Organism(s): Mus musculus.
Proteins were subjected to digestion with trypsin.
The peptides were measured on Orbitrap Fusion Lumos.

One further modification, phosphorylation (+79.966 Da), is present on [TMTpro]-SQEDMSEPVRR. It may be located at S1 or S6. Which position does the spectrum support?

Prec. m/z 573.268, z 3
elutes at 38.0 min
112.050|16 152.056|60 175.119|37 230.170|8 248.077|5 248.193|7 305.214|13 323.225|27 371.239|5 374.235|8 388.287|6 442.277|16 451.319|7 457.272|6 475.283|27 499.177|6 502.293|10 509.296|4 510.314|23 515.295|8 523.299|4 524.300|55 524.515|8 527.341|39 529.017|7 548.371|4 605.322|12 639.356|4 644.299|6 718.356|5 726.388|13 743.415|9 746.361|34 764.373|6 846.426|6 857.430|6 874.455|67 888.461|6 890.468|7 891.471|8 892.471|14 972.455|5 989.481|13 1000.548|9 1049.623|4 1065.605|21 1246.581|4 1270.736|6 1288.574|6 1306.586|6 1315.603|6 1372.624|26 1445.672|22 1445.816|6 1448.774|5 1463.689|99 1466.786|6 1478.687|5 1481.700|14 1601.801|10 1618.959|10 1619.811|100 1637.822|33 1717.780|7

What is seen for y6 at 743.415, y7 at 874.455 and y8 at 989.481 fits S1 and does not fit S6. [TMTpro]-S[Phospho]QEDMSEPVRR, with S1 as the site.

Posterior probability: 0.99
Assigned peaks: 175.12 is y1 | 527.34 is y4 | 743.42 is y6 | 874.46 is y7 | 989.48 is y8 | 1246.58 is y10 | 510.31 is y4-NH3 | 639.36 is y5-NH3 | 726.39 is y6-NH3 | 857.43 is y7-NH3 | 972.46 is y8-NH3 | 502.29 is b2-H3PO4 | 746.36 is b4-H3PO4 | 1717.78 is precursor | 305.21 is cleaved tag